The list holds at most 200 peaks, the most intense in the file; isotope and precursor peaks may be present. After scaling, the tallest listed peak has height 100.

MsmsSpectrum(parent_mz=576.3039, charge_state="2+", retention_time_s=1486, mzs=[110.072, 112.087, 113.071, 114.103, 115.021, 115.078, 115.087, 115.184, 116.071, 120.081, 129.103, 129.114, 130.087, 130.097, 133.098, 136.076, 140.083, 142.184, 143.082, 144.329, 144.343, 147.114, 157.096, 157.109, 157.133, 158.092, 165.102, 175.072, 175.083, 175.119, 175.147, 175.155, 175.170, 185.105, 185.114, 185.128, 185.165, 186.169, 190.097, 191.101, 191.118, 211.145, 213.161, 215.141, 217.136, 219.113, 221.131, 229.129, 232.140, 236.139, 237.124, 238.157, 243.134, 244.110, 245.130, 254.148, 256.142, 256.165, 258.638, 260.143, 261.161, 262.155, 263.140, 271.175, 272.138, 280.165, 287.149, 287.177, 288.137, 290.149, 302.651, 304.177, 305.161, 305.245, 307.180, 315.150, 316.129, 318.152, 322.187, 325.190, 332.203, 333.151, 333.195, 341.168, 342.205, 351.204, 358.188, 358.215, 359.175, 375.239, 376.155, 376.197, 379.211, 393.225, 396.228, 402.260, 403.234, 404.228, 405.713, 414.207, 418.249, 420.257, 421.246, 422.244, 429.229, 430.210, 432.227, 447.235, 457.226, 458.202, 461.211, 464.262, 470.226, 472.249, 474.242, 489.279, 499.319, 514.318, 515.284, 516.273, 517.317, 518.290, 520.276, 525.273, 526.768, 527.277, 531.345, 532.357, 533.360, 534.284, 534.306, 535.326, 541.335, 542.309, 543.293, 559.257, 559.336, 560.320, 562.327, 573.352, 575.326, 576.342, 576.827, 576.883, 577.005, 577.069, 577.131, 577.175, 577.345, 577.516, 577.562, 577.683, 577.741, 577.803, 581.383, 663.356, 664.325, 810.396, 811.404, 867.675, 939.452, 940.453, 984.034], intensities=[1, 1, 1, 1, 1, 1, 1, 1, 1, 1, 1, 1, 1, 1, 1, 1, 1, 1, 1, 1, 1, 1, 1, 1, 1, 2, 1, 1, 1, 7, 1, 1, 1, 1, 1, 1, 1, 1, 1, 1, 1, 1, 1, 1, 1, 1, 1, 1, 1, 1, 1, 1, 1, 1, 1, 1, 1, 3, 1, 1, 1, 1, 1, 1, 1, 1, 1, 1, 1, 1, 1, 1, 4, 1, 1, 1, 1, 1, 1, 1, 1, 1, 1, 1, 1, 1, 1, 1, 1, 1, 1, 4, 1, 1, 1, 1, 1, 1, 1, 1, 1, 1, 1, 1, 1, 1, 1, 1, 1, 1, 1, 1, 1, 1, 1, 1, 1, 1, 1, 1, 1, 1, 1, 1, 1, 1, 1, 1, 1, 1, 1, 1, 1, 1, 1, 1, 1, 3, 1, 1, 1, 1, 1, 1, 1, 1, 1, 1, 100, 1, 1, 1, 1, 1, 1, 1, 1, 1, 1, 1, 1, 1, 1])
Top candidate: VLEFFHFGR
Probability: 35%
Precursor neutral mass: 1150.593 Da
Ions assigned: immonium H = 110.072 | immonium R-NH3 = 112.087 | immonium F = 120.081 | immonium R = 129.114 | y_1-H2O = 157.109 | y_1-NH3 = 158.092 | y_1 = 175.119 | a_2 = 185.165 | a_2+i = 186.169 | b_2 = 213.161 | y_2 = 232.140 | y_4^2 = 258.638 | b_3 = 342.205 | y_3 = 379.211 | y_6^2 = 405.713 | y_7^2 = 470.226 | b_4 = 489.279 | y_4 = 516.273 | y_8^2 = 526.768 | y_6 = 810.396 | y_6+i = 811.404 | y_7 = 939.452 | y_7+i = 940.453

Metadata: Species of origin: Brachypodium distachyon. Experimental condition: material: leaf; health: healthy; extract: co-immunoprecipitation eluate, in-gel trypsin digest. Protein cleavage by trypsin. Run on Q Exactive HF, fragmented with HCD.